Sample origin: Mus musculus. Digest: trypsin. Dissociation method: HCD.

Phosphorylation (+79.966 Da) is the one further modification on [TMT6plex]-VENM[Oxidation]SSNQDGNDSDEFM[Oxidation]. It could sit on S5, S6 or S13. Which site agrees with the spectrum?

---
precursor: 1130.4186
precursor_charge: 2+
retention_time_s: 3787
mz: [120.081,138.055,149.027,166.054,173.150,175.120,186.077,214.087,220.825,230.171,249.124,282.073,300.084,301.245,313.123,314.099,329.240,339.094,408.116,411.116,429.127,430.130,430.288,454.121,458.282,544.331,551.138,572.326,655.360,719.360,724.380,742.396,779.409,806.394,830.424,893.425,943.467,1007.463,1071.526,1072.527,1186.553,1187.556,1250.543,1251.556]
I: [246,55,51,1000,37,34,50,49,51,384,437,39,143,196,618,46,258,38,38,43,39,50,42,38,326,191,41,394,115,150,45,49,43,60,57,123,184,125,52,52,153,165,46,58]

b6 at 893.425, b7 at 1007.463 and b9 at 1250.543 can be explained by S13 but not by S6. With the modification on S13 there is a fit to b5 at 806.394, b6 at 893.425 and b7 at 1007.463; with it on S5 there is not. The site is S13: [TMT6plex]-VENM[Oxidation]SSNQDGNDS[Phospho]DEFM[Oxidation].

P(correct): 0.99
Matched peaks: 120.081 immonium F | 166.054 y1 | 230.171 whole tag | 249.124 y2-CH4SO | 301.245 a1 | 313.123 y2 | 329.240 b1 | 430.288 a2 | 458.282 b2 | 544.331 a3 | 572.326 b3 | 655.360 b4-CH4SO | 719.360 b4 | 742.396 b5-CH4SO | 806.394 b5 | 893.425 b6 | 943.467 b7-CH4SO | 1007.463 b7 | 1071.526 b8-CH4SO | 1072.527 b8-CH4SO iso1 | 1186.553 b9-CH4SO | 1187.556 b9-CH4SO iso1 | 1250.543 b9 | 1251.556 b9 iso1